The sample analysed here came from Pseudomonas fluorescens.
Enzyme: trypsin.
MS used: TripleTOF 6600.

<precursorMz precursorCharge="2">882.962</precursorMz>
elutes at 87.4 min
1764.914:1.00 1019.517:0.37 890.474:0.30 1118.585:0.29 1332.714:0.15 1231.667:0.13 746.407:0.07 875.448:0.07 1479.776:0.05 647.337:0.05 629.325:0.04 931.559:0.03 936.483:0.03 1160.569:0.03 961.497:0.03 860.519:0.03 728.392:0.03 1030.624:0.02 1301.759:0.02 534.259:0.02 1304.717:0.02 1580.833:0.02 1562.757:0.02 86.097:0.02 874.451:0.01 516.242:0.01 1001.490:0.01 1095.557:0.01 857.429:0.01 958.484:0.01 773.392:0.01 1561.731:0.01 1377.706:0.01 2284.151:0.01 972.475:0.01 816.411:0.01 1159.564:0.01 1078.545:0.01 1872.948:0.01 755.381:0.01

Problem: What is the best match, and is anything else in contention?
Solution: SPTFTLVEPYEIGGVR [0.99]

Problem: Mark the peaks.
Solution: 1764.91 = p, 1019.52 = y9, 890.47 = y8, 1118.59 = y10, 1332.71 = y12, 1231.67 = y11, 746.41 = b7, 875.45 = b8, 1479.78 = y13, 647.34 = b6, 629.33 = b6-H2O, 728.39 = b7-H2O, 534.26 = b5, 1580.83 = y14, 86.10 = imm L/I, 874.45 = p-NH3^2, 516.24 = b5-H2O

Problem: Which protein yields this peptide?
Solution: tRNA threonylcarbamoyladenosine biosynthesis protein TsaE (tsaE, A0A5E7QXE1), residues 60 to 75.

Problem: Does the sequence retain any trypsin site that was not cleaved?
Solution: It has none.

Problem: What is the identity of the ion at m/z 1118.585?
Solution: m/z 1118.585 = y10; the last 10 residues (VEPYEIGGVR), charge 1+.